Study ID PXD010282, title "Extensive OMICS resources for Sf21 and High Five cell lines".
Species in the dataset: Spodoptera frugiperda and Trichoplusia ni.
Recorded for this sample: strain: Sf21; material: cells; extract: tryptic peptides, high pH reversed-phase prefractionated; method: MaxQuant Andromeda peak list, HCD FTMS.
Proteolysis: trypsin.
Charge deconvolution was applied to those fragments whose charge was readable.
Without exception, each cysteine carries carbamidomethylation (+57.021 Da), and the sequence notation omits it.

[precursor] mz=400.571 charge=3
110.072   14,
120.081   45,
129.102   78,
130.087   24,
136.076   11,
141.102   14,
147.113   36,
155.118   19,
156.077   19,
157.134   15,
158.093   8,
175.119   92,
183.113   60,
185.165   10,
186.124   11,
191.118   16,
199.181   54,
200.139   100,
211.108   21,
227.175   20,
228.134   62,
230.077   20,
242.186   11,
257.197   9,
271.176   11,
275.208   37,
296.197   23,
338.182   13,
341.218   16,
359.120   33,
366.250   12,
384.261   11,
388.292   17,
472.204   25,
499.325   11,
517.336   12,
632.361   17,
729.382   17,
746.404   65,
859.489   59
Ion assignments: y1 +K 147.113, y2 +K 275.208, y3 +I 388.292, y4 +E 517.336, y5 +D 632.361, y6 +N 746.404, y7 +L 859.489, b2 +IN 228.134, b3 +L 341.218, y1-H2O 129.102, y1-NH3 130.087, y2-H2O 257.197, y4-H2O 499.325, y6-NH3 729.382, b2-NH3 211.108, a2 200.139, internal LL-CO 199.181, internal LL 227.175, internal ND 230.077, internal IK 242.186, internal NDE 359.120, internal LNDE 472.204
Top hit: INLLNDEIKK (99%)
Mods: none | Formula: C53H94N14O17 | Calculated monoisotopic mass: 1198.6921 Da | Share of listed intensity explained: 65% | Cleavages seen: 8 of 9 | Stretches of unproven order: I1-N2